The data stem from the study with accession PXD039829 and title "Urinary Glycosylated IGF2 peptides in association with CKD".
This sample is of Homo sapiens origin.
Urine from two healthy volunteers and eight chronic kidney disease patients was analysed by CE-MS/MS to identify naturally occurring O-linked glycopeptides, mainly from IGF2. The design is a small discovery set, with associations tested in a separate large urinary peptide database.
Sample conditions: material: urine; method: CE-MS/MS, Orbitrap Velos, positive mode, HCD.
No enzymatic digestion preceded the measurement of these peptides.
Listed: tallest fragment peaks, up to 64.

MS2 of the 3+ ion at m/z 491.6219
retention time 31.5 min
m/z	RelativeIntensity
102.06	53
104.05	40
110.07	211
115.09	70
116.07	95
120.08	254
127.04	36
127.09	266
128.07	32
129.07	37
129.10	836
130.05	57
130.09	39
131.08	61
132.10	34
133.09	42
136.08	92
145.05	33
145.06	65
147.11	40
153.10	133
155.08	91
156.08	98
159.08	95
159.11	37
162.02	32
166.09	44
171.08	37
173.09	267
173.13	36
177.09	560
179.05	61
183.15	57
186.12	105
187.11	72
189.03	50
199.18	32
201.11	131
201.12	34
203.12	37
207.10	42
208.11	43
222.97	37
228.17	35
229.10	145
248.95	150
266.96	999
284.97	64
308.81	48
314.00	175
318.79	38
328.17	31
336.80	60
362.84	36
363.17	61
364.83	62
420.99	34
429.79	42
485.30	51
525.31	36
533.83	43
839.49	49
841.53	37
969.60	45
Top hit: KVSLKTALQPMVSA
Reliability: fairly high, 90%
Next best: none found
Modified residues: none
Formula: C65H117N17O19S
Calculated monoisotopic mass: 1471.8432 Da
Precursor mass error: +0.4 ppm
Organism: Homo sapiens
Measured neutral mass: 1471.844 Da
Residues whose order the peaks leave open: K1-V2, S3-L8, M11-V12, S13-A14
Peak labels:
104.05  imm(M)
159.08  y2-H2O
177.09  y2
228.17  b2
485.30  b9++
525.31  b10-NH3++
533.83  b10++
841.53  b8
969.60  b9